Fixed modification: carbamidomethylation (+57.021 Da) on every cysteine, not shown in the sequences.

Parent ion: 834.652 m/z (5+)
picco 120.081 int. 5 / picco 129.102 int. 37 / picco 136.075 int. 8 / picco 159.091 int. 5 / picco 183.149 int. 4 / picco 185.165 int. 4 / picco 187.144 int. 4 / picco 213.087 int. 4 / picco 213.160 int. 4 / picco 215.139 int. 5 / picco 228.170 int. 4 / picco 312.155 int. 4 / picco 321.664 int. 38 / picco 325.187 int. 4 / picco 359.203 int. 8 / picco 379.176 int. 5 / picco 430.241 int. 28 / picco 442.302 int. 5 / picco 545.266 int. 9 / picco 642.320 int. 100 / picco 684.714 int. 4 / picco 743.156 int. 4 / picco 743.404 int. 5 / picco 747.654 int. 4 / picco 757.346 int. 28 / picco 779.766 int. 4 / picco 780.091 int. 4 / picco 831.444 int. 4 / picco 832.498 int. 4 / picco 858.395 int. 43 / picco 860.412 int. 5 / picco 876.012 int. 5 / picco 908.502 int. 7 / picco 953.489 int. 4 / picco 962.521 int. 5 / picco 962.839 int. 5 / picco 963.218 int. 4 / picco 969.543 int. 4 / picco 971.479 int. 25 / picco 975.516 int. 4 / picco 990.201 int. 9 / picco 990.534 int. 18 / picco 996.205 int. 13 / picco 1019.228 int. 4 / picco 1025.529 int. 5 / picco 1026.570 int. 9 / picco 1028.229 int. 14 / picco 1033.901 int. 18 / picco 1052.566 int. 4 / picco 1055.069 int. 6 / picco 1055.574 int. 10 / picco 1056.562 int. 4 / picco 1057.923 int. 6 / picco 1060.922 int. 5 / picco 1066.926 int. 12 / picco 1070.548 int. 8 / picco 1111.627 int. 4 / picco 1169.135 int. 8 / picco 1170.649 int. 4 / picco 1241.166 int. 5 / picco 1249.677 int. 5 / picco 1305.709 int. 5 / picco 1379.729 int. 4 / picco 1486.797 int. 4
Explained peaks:
- 359.203: y3+
- 430.241: y4+
- 545.266: y5+
- 642.320: y6+
- 321.664: y6++
- 757.346: y7+
- 379.176: y7++
- 858.395: y8+
- 971.479: y9+
- 1070.548: y10+
- 228.170: b2+
- 442.302: b4+
- 832.498: b15++
- 876.012: b16++
- 1026.570: b18++
- 684.714: b18+++
- 1055.069: b19++
- 1111.627: b20++
- 1169.135: b21++
- 779.766: b21+++
- 1241.166: b23++
- 962.521: b26+++
- 996.205: b27+++
- 1033.901: b28+++
- 1066.926: b29+++
- 185.165: int(VL-CO)
- 187.144: int(LT-CO)
- 213.087: int(DP)
- 213.160: int(VL)
- 215.139: int(LT)
- 136.075: immonium Y
- 159.091: immonium W
- 1055.574: b19++ isotope
Matches:
1) KVLTPTQVKNRPTSISWDGLDSGKLYTLVLTDPDAPSR, 0.99
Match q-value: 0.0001
Neutral mass: 4168.224 Da
Order not shown by the fragments: K1-V2, L3-T4, P5-I15, W17-D18, S22-G23, K24-Y26, P36-R38

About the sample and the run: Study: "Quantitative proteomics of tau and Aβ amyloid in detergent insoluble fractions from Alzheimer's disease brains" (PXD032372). organism=Homo sapiens. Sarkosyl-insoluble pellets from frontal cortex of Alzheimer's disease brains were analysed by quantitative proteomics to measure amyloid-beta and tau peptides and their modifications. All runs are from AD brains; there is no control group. Sample conditions: material: frontal cortex; clinical group: Alzheimer's disease. Peptides were generated by digestion with Lys-N. How were the spectra acquired? On Orbitrap Eclipse, using HCD.